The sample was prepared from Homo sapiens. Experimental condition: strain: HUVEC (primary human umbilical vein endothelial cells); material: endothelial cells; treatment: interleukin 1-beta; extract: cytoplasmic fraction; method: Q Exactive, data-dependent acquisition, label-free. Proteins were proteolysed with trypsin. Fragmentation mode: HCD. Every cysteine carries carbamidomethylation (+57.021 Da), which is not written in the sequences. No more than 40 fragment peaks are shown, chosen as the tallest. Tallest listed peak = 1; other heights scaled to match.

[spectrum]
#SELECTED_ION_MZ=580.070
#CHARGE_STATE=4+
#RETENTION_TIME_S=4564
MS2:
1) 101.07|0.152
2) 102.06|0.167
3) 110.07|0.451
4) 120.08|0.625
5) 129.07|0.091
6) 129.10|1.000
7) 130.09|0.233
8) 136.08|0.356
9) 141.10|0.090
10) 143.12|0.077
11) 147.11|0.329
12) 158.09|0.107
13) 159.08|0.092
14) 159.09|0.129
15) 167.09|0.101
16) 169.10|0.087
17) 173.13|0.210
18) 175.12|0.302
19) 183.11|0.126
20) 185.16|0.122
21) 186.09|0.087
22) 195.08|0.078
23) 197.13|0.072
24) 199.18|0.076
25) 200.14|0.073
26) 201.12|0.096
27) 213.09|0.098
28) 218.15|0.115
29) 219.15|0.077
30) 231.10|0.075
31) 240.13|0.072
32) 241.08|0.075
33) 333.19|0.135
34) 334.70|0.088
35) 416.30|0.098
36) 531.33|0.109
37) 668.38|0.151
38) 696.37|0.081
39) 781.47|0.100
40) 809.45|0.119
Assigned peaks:
m/z 175.12: y1 +R
m/z 416.30: y3 +LK
m/z 531.33: y4 +D
m/z 668.38: y5 +H
m/z 334.70: y5++
m/z 781.47: y6 +L
m/z 158.09: y1-NH3
m/z 200.14: y3-NH3++
m/z 241.08: b2-H2O
m/z 696.37: b13-NH3++
m/z 102.06: a1
m/z 231.10: a2
m/z 101.07: immonium Q
m/z 110.07: immonium H
Best candidate: EETGQVLERGPVLQLHDLKR (90%)
PTMs: none; Formula: C100H169N31O32; Calculated monoisotopic mass: 2316.2550 Da; Intensity explained: 30%; Cleavages seen: 5 of 19; Organism: Homo sapiens; Order not fixed by the main ion series: E1-Q14, L18-K19